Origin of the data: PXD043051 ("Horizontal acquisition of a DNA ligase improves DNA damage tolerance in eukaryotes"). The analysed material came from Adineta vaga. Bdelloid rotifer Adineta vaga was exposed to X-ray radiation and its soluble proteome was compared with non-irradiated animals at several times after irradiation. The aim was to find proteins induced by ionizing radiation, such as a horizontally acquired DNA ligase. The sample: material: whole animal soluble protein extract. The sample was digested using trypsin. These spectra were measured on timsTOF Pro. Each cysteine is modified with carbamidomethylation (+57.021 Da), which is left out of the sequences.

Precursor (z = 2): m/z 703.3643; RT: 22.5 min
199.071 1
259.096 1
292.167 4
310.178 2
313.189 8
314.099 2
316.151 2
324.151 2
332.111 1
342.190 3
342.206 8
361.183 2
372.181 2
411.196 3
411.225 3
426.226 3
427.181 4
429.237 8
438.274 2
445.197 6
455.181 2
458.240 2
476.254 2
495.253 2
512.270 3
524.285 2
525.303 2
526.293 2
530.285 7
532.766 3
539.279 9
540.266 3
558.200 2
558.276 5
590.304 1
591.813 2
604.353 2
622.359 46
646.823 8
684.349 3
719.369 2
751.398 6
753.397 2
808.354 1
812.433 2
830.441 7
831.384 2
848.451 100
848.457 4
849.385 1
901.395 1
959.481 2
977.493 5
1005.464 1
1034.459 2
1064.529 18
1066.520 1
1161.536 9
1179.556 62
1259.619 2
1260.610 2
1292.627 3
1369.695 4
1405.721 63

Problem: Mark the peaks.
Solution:
| m/z | ion |
|---|---|
| 310.178 | y2 +YK |
| 438.274 | y3 +K |
| 525.303 | y4 +S |
| 622.359 | y5 +P |
| 751.398 | y6 +E |
| 848.451 | y7 +P |
| 977.493 | y8 +E |
| 1064.529 | y9 +S |
| 532.766 | y9 2+ |
| 1179.556 | y10 +D |
| 1292.627 | y11 +I |
| 646.823 | y11 2+ |
| 342.206 | b3 +LID |
| 429.237 | b4 +S |
| 558.276 | b5 +E |
| 1259.619 | b11 |
| 292.167 | y2-H2O |
| 604.353 | y5-H2O |
| 830.441 | y7-H2O |
| 959.481 | y8-H2O |
| 1161.536 | y10-H2O |
| 411.225 | b4-H2O |
| 540.266 | b5-H2O |
| 530.285 | a5 |
| 1405.721 | p |
| 313.189 | int. PSK |
| 314.099 | int. DSE-H2O |
| 316.151 | int. IDS |
| 332.111 | int. DSE |
| 445.197 | int. IDSE |
| 476.254 | int. PSKY |
| 539.279 | int. PEPSK |

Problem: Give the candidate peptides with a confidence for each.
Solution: LIDSEPEPSKYK (confident, 99%)

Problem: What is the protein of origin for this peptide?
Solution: Ubiquinol cytochrome c reductase (B3G4T7), residues 167 to 178 (shared; other genes: 7).

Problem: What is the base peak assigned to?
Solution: What appears at m/z 848.451 is y7, namely the last 7 residues (PEPSKYK), charge 1+.